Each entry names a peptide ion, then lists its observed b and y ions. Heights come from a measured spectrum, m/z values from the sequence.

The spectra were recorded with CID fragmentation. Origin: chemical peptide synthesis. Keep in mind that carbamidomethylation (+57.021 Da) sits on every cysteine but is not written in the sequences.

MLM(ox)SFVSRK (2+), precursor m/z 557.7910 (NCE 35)
[983.534, 5] y8
[968.469, 17] b8
[870.450, 52] y7
[812.368, 1] b7
[725.336, 8] b6
[723.415, 100] y6
[636.383, 37] y5
[626.268, 7] b5
[492.271, 32] y8 2+
[489.314, 52] y4
[484.738, 5] b8 2+
[479.199, 6] b4
[435.729, 86] y7 2+
[392.167, 19] b3
[390.246, 34] y3
[362.211, 3] y6 2+
[318.695, 1] y5 2+
[303.214, 6] y2
[245.161, 18] y4 2+
[245.132, 18] b2

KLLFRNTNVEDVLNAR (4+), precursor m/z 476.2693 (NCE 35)
[987.573, 1] b8
[915.489, 1] y8
[887.484, 1] y15 2+
[873.531, 1] b7
[828.957, 1] b14 2+
[816.421, 1] y7
[774.400, 1] y13 2+
[772.483, 3] b6
[771.936, 3] b13 2+
[715.394, 45] b12 2+
[687.378, 10] y6
[665.859, 100] b11 2+
[622.815, 1] y11 2+
[608.346, 10] b10 2+
[591.992, 2] y15 3+
[572.352, 3] y5
[554.297, 1] y14 3+
[552.974, 2] b14 3+
[543.825, 26] b9 2+
[516.602, 1] y13 3+
[515.270, 26] y9 2+
[514.959, 26] b13 3+
[494.290, 6] b8 2+
[477.265, 1] b12 3+
[473.283, 1] y4
[458.248, 4] y8 2+
[444.242, 12] b11 3+
[437.269, 1] b7 2+
[408.714, 2] y7 2+
[405.900, 13] b10 3+
[362.885, 1] b9 3+
[360.199, 39] y3
[355.270, 1] b3
[344.193, 5] y6 2+
[329.863, 1] b8 3+
[329.724, 1] b5 2+
[286.679, 4] y5 2+
[258.166, 1] b6 3+
[251.673, 1] b4 2+
[246.156, 4] y2
[242.186, 1] b2
[237.145, 8] y4 2+
[220.151, 1] b5 3+
[180.603, 1] y3 2+
[178.139, 1] b3 2+
[175.119, 3] y1

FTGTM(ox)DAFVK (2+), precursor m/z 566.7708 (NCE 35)
[986.429, 8] b9
[985.466, 5] y9
[887.360, 3] b8
[884.418, 100] y8
[827.397, 9] y7
[740.292, 1] b7
[726.349, 10] y6
[669.255, 4] b6
[579.314, 5] y5
[554.228, 2] b5
[493.237, 20] y9 2+
[464.287, 6] y4
[442.713, 9] y8 2+
[414.202, 1] y7 2+
[407.193, 2] b4
[393.250, 5] y3
[363.678, 1] y6 2+
[306.145, 1] b3
[290.160, 1] y5 2+
[249.123, 21] b2
[246.181, 3] y2

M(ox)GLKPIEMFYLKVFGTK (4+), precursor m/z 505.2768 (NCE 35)
[1339.679, 1] b11
[1226.595, 1] b10
[1102.630, 1] y9
[1063.531, 1] b9
[955.561, 1] y8
[936.494, 1] b16 2+
[916.463, 1] b8
[885.970, 1] b15 2+
[850.976, 1] y14 2+
[792.498, 1] y7
[786.928, 2] y13 2+
[785.423, 1] b7
[738.402, 1] y12 2+
[734.391, 1] b12 2+
[681.860, 8] y11 2+
[679.414, 1] y6
[670.343, 1] b11 2+
[656.380, 1] b6
[624.665, 9] b16 3+
[624.355, 4] y16 3+
[617.339, 13] y10 2+
[613.801, 1] b10 2+
[605.348, 2] y15 3+
[571.975, 1] b14 3+
[551.818, 8] y9 2+
[543.296, 1] b5
[532.269, 1] b9 2+
[524.955, 2] y13 3+
[492.604, 1] y12 3+
[489.929, 100] b12 3+
[478.284, 8] y8 2+
[458.735, 1] b8 2+
[454.909, 1] y11 3+
[452.250, 2] y4
[446.243, 1] b4
[411.895, 3] y10 3+
[396.753, 1] y7 2+
[393.215, 2] b7 2+
[368.215, 1] y9 3+
[340.211, 1] y6 2+
[328.694, 1] b6 2+
[319.192, 1] y8 3+
[318.148, 1] b3
[305.182, 1] y3
[276.163, 1] y5 2+
[272.152, 1] b5 2+
[248.160, 1] y2
[227.143, 1] y6 3+
[223.625, 1] b4 2+
[205.064, 1] b2
[153.095, 1] y3 2+
[147.113, 1] y1

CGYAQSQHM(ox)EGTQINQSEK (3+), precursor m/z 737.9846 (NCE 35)
[1721.701, 1] b15
[1494.574, 1] b13
[1417.638, 1] y12
[1366.515, 2] b12
[1280.579, 2] y11
[1265.467, 1] b11
[1208.446, 3] b10
[1133.543, 7] y10
[1079.403, 1] b9
[1033.421, 7] b18 2+
[1026.458, 12] y18 2+
[1004.501, 13] y9
[997.947, 46] y17 2+
[947.479, 9] y8
[932.368, 6] b8
[925.383, 8] b16 2+
[916.416, 100] y16 2+
[861.354, 3] b15 2+
[846.432, 12] y7
[816.868, 49] y14 2+
[804.333, 13] b14 2+
[795.309, 9] b7
[773.352, 3] y13 2+
[747.790, 7] b13 2+
[718.373, 20] y6
[709.322, 19] y12 2+
[683.761, 10] b12 2+
[667.250, 2] b6
[640.793, 4] y11 2+
[633.237, 8] b11 2+
[605.289, 39] y5
[604.727, 8] b10 2+
[580.218, 9] b5
[567.275, 1] y10 2+
[540.205, 6] b9 2+
[491.246, 6] y4
[474.243, 3] y8 2+
[466.688, 4] b8 2+
[452.160, 8] b4
[381.123, 46] b3
[363.187, 7] y3
[303.148, 1] y5 2+
[276.155, 1] y2
[246.127, 1] y4 2+
[218.059, 3] b2

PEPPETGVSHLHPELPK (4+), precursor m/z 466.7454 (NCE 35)
[1144.563, 1] b11
[1057.579, 1] y9
[970.547, 1] y8
[894.420, 1] b9
[833.488, 1] y7
[819.436, 1] y15 2+
[810.904, 1] b15 2+
[807.388, 1] b8
[754.362, 1] b14 2+
[722.383, 1] y13 2+
[720.404, 1] y6
[708.320, 3] b7
[657.862, 12] y12 2+
[651.298, 2] b6
[641.315, 9] b12 2+
[607.338, 16] y11 2+
[589.641, 1] y16 3+
[583.345, 4] y5
[578.827, 4] y10 2+
[573.290, 2] b16 3+
[550.251, 7] b5
[546.626, 100] y15 3+
[540.939, 44] b15 3+
[529.293, 18] y9 2+
[514.275, 5] y14 3+
[486.292, 6] y4
[485.777, 6] y8 2+
[481.925, 1] y13 3+
[438.910, 18] y12 3+
[427.879, 3] b12 3+
[421.208, 3] b4
[417.248, 3] y7 2+
[405.228, 9] y11 3+
[386.221, 2] y10 3+
[360.706, 1] y6 2+
[357.250, 1] y3
[353.198, 3] y9 3+
[324.187, 4] y8 3+
[324.155, 4] b3
[292.176, 11] y5 2+
[244.166, 2] y2
[227.103, 14] b2
[179.128, 1] y3 2+
[147.113, 1] y1

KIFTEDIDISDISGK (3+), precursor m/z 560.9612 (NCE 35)
[1390.710, 1] b12
[1292.622, 1] y12
[1277.626, 1] b11
[1191.574, 1] y11
[1162.599, 1] b10
[1075.567, 2] b9
[1062.531, 1] y10
[962.483, 38] b8
[947.504, 7] y9
[847.456, 17] b7
[834.420, 34] y8
[776.891, 1] y14 2+
[767.885, 1] b14 2+
[739.375, 8] b13 2+
[734.372, 28] b6
[720.349, 9] y13 2+
[719.393, 25] y7
[695.859, 11] b12 2+
[646.814, 3] y12 2+
[639.317, 6] b11 2+
[619.345, 4] b5
[606.309, 100] y6
[596.291, 1] y11 2+
[581.803, 20] b10 2+
[538.287, 45] b9 2+
[531.769, 2] y10 2+
[519.277, 26] y5
[490.302, 3] b4
[474.256, 2] y9 2+
[424.232, 8] b7 2+
[417.714, 14] y8 2+
[404.250, 6] y4
[389.255, 5] b3
[367.690, 2] b6 2+
[360.200, 17] y7 2+
[310.176, 1] b5 2+
[303.658, 2] y6 2+
[291.166, 6] y3
[260.142, 4] y5 2+
[242.186, 2] b2
[204.134, 3] y2
[202.629, 1] y4 2+
[195.131, 1] b3 2+